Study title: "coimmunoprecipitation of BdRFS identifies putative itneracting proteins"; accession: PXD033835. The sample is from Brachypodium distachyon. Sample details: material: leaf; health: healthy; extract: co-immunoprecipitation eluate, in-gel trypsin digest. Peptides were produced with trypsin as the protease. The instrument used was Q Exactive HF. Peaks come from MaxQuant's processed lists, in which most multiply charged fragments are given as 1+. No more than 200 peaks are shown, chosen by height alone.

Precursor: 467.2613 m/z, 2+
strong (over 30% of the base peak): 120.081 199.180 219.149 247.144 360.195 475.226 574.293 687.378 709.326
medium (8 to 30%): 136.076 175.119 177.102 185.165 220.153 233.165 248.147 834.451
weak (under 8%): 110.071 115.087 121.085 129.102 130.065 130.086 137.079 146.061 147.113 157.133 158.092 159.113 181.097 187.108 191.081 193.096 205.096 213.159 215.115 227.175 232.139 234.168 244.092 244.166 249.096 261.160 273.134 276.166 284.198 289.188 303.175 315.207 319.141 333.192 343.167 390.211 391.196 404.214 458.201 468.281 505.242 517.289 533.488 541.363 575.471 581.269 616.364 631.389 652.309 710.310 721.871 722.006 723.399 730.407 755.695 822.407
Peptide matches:
1. VFLVDGAGR (prob. 99%)
Mods: none | Formula: C42H68N12O12 | Monoisotopic mass: 932.5080 Da | Precursor error: +0.1 ppm | Intensity explained: 71% | Cleavages seen: 8 of 8 | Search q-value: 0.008 | Organism: Brachypodium distachyon
Annotated peaks:
- F immonium, 120.081
- y7+, 687.378
- a2+, 219.149
- b2+, 247.144
- y6+, 574.293
- y5+, 475.226
- y4+, 360.195
- int. LV-CO, 185.165
- y8+, 834.451
- y1+, 175.119
- a2+ isotope, 220.153
- int. FL-CO, 233.165
- b2+ isotope, 248.147
- int. FL, 261.160
- F immonium isotope, 121.085
- int. LV, 213.159
- y1-NH3+, 158.092
- y5-NH3+, 458.201
- int. DGA, 244.092
- int. FL-CO isotope, 234.168
- y2+, 232.139
- y3+, 303.175
- y2-NH3+, 215.115